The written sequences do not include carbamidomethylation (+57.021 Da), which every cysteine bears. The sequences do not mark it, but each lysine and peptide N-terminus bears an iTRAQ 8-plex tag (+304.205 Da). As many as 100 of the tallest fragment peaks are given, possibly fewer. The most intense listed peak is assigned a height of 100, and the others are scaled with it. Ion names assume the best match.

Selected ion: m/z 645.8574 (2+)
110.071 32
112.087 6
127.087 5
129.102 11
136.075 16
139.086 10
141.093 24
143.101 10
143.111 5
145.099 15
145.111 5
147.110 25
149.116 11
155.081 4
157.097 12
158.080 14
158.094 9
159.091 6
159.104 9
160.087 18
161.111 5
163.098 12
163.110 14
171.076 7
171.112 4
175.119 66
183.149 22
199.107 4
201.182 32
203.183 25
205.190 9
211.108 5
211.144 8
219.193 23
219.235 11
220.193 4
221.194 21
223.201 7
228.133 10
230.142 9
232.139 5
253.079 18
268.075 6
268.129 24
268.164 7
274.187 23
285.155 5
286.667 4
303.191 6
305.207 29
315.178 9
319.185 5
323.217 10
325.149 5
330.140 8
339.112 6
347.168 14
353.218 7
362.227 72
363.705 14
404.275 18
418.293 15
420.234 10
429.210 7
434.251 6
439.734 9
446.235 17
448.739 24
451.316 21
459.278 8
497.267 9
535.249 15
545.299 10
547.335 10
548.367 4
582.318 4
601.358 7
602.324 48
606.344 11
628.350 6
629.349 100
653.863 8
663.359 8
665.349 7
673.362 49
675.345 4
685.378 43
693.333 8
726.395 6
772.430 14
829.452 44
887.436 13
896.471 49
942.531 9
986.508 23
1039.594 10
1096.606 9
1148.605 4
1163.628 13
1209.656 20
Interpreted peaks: 175.119 = y1, 685.378 = y6, 404.275 = b1, 887.436 = y8, 606.344 = b3, 158.094 = y1-NH3, 663.359 = b4, 628.350 = y5, 159.091 = imm. W, 112.087 = imm. R-NH3, 232.139 = y2
Peptide: VSDGPWLGR 0.90
Mods: only the fixed ones
Formula: C51[13C]7H91N16[15N]O16
Precursor error: -2.5 ppm
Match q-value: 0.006
Organism: Penaeus vannamei
Stretches of unproven order: S2-D3, P5-L7

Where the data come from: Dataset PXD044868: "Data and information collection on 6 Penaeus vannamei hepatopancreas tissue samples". Sample species: Penaeus vannamei. The peptides result from digestion with trypsin. Source instrument: Q Exactive HF.